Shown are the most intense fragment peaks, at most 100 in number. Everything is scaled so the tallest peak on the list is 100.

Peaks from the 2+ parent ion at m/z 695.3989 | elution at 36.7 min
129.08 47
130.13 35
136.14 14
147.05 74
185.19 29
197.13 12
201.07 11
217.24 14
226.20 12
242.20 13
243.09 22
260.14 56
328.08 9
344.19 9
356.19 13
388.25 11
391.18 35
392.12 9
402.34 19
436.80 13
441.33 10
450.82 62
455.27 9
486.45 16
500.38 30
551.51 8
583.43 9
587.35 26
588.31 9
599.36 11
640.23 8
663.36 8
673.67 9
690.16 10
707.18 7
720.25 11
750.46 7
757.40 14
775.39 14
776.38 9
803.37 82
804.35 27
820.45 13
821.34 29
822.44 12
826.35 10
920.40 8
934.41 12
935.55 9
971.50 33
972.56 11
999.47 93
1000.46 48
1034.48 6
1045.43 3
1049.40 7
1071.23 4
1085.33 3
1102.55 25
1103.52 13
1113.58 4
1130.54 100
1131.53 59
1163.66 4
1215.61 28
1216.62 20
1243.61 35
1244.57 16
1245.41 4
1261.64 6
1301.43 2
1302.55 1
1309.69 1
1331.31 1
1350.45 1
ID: IAREIGYPVMIK
Confidence: 0.99
Mods: none; Elemental formula: C64H108N16O16S; Matched intensity: 69%; Bonds covered: 10 of 11; Protein match: Propionyl-CoA carboxylase alpha chain, mitochondrial (Pcca, Q91ZA3); Organism: Mus musculus; Neutral mass: 1388.783 Da; Residues whose order the peaks leave open: I1-A2
What each peak is:
mz,ion
129.08,y1-H2O
136.14,immonium Y
147.05,y1
185.19,b2
242.20,y2-H2O
243.09,y2-NH3
260.14,y2
391.18,y3
392.12,y3 iso1
402.34,b7(2+)
450.82,b8(2+)
500.38,b9(2+)
583.43,b5
587.35,y5
588.31,y5 iso1
640.23,b6
750.46,y6
775.39,a7
803.37,b7
804.35,b7 iso1
920.40,y8
999.47,b9
1000.46,b9 iso1
1049.40,y9
1102.55,a10
1113.58,b10-NH3
1130.54,b10
1131.53,b10 iso1
1215.61,a11
1243.61,b11
1244.57,b11 iso1

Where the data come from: Enzyme used for proteolysis: trypsin. The spectra come from Orbitrap Fusion, and fragmentation was by HCD. Fragment tolerance: 0.5 m/z.